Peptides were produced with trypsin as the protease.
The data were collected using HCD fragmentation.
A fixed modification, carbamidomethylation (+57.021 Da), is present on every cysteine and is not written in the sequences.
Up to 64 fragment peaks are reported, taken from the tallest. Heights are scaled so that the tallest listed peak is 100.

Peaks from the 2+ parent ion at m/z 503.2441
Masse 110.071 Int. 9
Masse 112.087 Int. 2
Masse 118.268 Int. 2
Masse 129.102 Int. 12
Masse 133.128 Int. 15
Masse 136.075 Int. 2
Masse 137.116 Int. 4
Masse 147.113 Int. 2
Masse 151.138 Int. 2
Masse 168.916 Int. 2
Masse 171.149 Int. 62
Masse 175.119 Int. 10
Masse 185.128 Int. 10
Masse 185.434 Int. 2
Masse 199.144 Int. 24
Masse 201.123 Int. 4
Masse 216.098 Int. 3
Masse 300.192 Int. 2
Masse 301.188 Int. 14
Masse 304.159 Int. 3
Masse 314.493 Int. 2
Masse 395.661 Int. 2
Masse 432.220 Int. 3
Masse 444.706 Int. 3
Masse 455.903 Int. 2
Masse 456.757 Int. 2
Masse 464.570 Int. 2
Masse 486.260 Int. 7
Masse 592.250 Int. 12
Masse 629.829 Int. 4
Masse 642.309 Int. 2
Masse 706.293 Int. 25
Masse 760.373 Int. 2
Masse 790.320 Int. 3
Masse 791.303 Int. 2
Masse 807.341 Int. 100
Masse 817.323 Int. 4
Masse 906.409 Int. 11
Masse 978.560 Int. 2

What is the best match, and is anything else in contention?
1. VVTNCQER, probability 99%

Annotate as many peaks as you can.
807.341 = y6, 171.149 = a2, 706.293 = y5, 199.144 = b2, 592.250 = y4, 906.409 = y7, 175.119 = y1, 201.123 = int. VT, 216.098 = int. TN, 304.159 = y2, 432.220 = y3, 790.320 = y6-NH3, 444.706 = y7-H2O 2+, 395.661 = y6-NH3 2+, 300.192 = b3, 112.087 = imm. R-NH3

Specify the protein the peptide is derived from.
Unconventional prefoldin RPB5 interactor 1 (URI1, O94763), residues 40 to 47.